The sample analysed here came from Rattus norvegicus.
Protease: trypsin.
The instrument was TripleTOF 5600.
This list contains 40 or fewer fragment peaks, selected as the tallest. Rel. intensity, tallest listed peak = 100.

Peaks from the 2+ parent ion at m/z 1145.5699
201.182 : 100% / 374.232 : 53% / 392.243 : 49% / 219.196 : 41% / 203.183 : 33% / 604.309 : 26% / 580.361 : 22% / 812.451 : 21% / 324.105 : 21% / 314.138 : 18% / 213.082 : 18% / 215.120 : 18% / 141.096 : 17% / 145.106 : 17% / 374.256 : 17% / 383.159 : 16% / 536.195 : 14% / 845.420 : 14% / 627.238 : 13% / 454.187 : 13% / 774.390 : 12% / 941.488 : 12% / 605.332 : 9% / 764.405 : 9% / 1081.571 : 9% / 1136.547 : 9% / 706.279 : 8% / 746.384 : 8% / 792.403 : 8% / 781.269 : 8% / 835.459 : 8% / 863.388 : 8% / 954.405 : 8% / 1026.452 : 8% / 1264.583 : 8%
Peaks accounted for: {"b1": 392.24, "y2": 580.36, "a5": 764.41, "b5-H2O": 774.39, "b5": 792.40, "y4": 812.45, "b6-H2O": 845.42, "y5": 941.49, "p-H2O²⁺": 1136.55, "y7": 1264.58}
Match: [+304.2054]-SPDTSAYC[+57.0215]YETMEK[+304.2054] - good
Calculated mass: 2289.0755 Da
Share of listed intensity explained: 24%
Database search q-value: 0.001
Protein match: Microtubule-associated protein 1B (Map1b, P15205)
Protein positions: 2027-2040
Species: Rattus norvegicus